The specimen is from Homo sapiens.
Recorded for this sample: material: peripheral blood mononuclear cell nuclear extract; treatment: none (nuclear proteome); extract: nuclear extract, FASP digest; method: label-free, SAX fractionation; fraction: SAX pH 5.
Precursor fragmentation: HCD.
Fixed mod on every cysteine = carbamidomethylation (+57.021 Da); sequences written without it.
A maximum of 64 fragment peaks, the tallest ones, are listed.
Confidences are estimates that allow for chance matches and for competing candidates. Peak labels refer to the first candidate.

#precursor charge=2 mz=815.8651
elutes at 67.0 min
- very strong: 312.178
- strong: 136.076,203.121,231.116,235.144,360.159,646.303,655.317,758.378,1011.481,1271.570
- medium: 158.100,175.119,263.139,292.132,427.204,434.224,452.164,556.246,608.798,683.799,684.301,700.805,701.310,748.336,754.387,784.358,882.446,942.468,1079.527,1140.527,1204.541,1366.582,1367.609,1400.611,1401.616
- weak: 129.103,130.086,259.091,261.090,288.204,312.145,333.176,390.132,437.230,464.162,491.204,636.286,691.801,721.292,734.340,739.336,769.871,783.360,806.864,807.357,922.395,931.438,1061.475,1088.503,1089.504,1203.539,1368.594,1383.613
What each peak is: 175.119 (y1 +R), 312.178 (y2 +H), 427.204 (y3 +D), 556.246 (y4 +E), 655.317 (y5 +V), 754.387 (y6 +V), 882.446 (y7 +Q), 1011.481 (y8 +E), 1140.527 (y9 +E), 1271.570 (y10 +M), 636.286 (y10++), 1400.611 (y11 +E), 700.805 (y11++), 231.116 (b2 +MV), 360.159 (b3 +E), 491.204 (b4 +M), 691.801 (y11-H2O++), 203.121 (a2), 806.864 (parent-H2O++), 807.357 (parent-NH3++), 259.091 (internal EE), 261.090 (internal EM), 390.132 (internal EME), 701.310 (y11++ iso1), 1401.616 (y11 iso1)
Rank 1: MVEMEEQVVEDHR
Est. probability: 99%
Intensity explained: 52%
Cleavages seen: 11 of 12
Protein: Kinesin-like protein KIF2A (KIF2A, O00139)
Organism: Homo sapiens
Precursor neutral mass: 1629.716 Da
Residues whose order the peaks leave open: M1-V2